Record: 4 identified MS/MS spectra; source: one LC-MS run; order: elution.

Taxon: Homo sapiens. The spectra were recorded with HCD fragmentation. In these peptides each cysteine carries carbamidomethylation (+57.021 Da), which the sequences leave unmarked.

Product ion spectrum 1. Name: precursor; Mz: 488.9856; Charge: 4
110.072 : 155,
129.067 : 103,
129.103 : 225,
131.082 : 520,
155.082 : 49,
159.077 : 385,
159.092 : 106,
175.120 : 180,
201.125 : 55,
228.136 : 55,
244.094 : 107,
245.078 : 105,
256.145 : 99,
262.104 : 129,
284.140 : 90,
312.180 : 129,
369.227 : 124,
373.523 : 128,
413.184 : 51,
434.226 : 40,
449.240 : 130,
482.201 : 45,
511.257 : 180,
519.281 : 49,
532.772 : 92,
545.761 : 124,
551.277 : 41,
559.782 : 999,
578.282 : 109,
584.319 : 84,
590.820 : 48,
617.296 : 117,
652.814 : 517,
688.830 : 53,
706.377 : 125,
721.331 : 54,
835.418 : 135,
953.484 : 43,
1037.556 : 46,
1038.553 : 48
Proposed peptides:
#1 (carb)-AAPAHSAADPWEKEHHR (0.99)
Calculated mass: 1951.9038 Da
Explained intensity: 71%
Protein's organism: Homo sapiens
Order not shown by the fragments: A1-A7
Assigned peaks: y(1) = 175.12, y(2) = 312.18, y(3) = 449.24, y(4) = 578.28, y(5) = 706.38, y(6) = 835.42, y(7)^2+ = 511.26, y(8)^2+ = 559.78, y(8)^3+ = 373.52, y(9)^2+ = 617.30, y(10)^2+ = 652.81, SA-CO internal = 131.08, SA internal = 159.08, PW-CO internal = 256.15, PW internal = 284.14, PWE internal = 413.18, immonium H = 110.07, immonium W = 159.09

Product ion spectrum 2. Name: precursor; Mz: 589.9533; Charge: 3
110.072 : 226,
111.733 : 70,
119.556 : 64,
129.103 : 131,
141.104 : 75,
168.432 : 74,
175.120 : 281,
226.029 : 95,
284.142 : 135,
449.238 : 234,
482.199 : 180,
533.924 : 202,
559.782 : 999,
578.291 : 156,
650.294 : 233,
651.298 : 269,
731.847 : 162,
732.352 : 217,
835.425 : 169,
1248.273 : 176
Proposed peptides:
#1 PAHSAADPWEKEHHR (0.90)
Calculated mass: 1766.8237 Da
Explained intensity: 81%
Protein's organism: Homo sapiens
Order not shown by the fragments: P1-A2, S4-D7, P8-W9, E10-K11
Assigned peaks: y(1) = 175.12, y(3) = 449.24, y(4) = 578.29, y(6) = 835.43, y(8)^2+ = 559.78, y(12)^2+ = 731.85, y(13)^3+ = 533.92, b(7) = 650.29, b(12)-H2O^2+ = 651.30, a(2) = 141.10, PW internal = 284.14, immonium H = 110.07, y(12)^2+ isotope = 732.35

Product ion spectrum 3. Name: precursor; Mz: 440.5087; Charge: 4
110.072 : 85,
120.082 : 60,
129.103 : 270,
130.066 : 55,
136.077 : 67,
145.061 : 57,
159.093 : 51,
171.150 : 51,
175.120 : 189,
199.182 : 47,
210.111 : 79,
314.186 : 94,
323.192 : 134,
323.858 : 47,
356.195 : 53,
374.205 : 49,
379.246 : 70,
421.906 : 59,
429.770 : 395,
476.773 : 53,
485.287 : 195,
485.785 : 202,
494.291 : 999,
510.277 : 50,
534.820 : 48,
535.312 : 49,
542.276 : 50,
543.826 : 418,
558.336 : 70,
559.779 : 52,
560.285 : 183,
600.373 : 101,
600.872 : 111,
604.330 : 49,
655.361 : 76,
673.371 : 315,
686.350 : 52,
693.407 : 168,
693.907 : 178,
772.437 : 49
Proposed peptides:
#1 SGTKWLVETQVKARR (0.99)
Calculated mass: 1757.9901 Da
Explained intensity: 74%
Protein's organism: Homo sapiens
Order not shown by the fragments: S1-G2, T3-K4, Q10-R14
Assigned peaks: y(1) = 175.12, y(6)^2+ = 379.25, y(7)^2+ = 429.77, y(8)^2+ = 494.29, y(9)^2+ = 543.83, y(10)^2+ = 600.37, y(11)^2+ = 693.41, b(2) = 145.06, b(4) = 374.21, b(5) = 560.29, b(6) = 673.37, b(7) = 772.44, y(8)-H2O^2+ = 485.29, y(9)-H2O^2+ = 534.82, y(9)-NH3^2+ = 535.31, b(4)-H2O = 356.20, b(5)-H2O = 542.28, b(6)-H2O = 655.36, immonium W = 159.09, y(8)-H2O^2+ isotope = 485.79, y(10)^2+ isotope = 600.87, y(11)^2+ isotope = 693.91

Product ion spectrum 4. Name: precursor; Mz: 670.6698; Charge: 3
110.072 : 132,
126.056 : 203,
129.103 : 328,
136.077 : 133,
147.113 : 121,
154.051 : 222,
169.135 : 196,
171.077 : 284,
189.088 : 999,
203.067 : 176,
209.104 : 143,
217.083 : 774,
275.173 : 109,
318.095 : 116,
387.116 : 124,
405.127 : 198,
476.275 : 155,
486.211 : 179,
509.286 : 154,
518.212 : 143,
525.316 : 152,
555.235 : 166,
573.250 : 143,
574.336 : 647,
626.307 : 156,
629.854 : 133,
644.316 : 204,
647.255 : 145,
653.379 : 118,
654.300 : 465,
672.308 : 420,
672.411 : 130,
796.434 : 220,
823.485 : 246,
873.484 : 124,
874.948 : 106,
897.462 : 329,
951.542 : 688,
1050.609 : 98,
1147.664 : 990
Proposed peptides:
#1 SESDSDLEPVGAGIQHLQK (0.99)
Calculated mass: 2008.9702 Da
Explained intensity: 64%
Protein's organism: Homo sapiens
Order not shown by the fragments: S1-E2, S3-D4, S5-E8, G11-A12, G13-I14, H16-L17
Assigned peaks: y(1) = 147.11, y(2) = 275.17, y(4) = 525.32, y(5) = 653.38, y(7) = 823.49, y(9) = 951.54, y(9)^2+ = 476.28, y(10) = 1050.61, y(11) = 1147.66, y(11)^2+ = 574.34, y(15)^2+ = 796.43, y(17)^2+ = 897.46, b(2) = 217.08, y(1)-H2O = 129.10, y(12)-H2O^2+ = 629.85, a(2) = 189.09, SD internal = 203.07, DSD internal = 318.10, SDSD internal = 405.13, immonium H = 110.07